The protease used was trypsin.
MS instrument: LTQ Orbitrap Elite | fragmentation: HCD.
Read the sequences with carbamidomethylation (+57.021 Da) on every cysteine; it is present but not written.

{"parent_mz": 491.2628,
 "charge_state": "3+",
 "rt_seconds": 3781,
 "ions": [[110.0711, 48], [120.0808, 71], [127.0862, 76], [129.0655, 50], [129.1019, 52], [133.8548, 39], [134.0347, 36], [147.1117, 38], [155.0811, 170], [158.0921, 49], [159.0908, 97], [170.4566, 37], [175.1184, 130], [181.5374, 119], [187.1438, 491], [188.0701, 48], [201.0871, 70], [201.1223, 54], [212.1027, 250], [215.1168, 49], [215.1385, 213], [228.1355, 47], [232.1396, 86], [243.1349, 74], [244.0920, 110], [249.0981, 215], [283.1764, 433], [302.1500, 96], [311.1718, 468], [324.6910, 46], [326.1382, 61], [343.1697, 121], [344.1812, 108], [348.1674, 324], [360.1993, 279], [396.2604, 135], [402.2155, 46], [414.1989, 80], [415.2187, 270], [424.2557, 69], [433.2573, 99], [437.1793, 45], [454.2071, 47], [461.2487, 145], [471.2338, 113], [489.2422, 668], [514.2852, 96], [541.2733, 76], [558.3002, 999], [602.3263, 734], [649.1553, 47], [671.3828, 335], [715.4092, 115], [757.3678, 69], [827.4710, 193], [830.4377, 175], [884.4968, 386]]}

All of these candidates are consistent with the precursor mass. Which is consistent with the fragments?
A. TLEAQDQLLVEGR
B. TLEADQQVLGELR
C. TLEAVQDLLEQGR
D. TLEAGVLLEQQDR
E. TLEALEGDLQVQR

The peptide is TLEAVQDLLEQGR (C). Count of matched b and y ions: 5 for A, 4 for B, 12 for C, 4 for D and 4 for E.

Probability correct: 99%
Identified fragments: 158.09 -> y1-NH3, 175.12 -> y1, 187.14 -> a2, 215.12 -> y2-NH3, 215.14 -> b2, 232.14 -> y2, 343.17 -> y3-NH3, 344.18 -> b3, 360.20 -> y3, 414.20 -> AVQD internal, 415.22 -> b4, 471.23 -> y4-H2O, 489.24 -> y4, 514.29 -> b5, 602.33 -> y5, 715.41 -> y6, 757.37 -> b7, 830.44 -> y7